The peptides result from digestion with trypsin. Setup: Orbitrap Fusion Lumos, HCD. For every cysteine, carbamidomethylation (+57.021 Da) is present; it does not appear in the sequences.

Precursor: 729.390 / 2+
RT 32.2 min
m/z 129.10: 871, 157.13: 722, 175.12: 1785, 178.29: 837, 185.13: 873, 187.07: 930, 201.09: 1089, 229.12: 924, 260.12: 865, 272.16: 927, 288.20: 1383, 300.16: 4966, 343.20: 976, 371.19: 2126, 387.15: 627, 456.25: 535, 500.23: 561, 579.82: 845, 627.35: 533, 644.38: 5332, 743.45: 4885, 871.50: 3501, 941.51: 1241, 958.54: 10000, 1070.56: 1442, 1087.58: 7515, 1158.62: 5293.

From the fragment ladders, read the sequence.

The precursor at m/z 729.390, charge 2+, has a neutral mass of 1456.765 Da.

y ions: C-terminus first, starting mass water plus a proton (19.018):
y1 175.12: +156.10 = R
y2 288.20: +113.08 = L/I
y? 644.38: +356.18 = a gap, left open
y? 743.45: +99.07 = V
y? 871.50: +128.05 = Q
y? 958.54: +87.04 = S
y? 1087.58: +129.04 = E
y? 1158.62: +71.04 = A
Remainder from the last y ion to MH+: 299.15 = a gap (could be L/I + W, in either order)

Series: b; read from: N-terminus; start: a proton (1.007):
b? 187.07: +186.06 = a gap (could be W, or A + D, or E + G, in either order)
b? 300.16: +113.09 = L/I
b? 371.19: +71.03 = A
b? 500.23: +129.04 = E

The steps fix {186.06}LAESQV{356.18}LR, where a mass stands for residues that they leave open. L is written for L/I.

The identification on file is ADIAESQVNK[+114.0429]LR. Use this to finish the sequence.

AD accounts for the 186.06 gap (calc. 186.064).
NK[+114.0429] accounts for the 356.18 gap (calc. 356.181).
Calculated mass 1456.763 Da; observed 1456.765 Da.

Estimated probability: 99%
Peak labels: y1 (175.12); y2 (288.20); y4 (644.38); y5 (743.45); y6 (871.50); y7 (958.54); y8 (1087.58); y9 (1158.62); y9 2+ (579.82); b2 (187.07); b3 (300.16); b4 (371.19); b5 (500.23); y4-NH3 (627.35); y7-NH3 (941.51); y8-NH3 (1070.56); a3 (272.16); a4 (343.20); int. IA-CO (157.13); int. IA (185.13); int. AE (201.09); int. DI (229.12)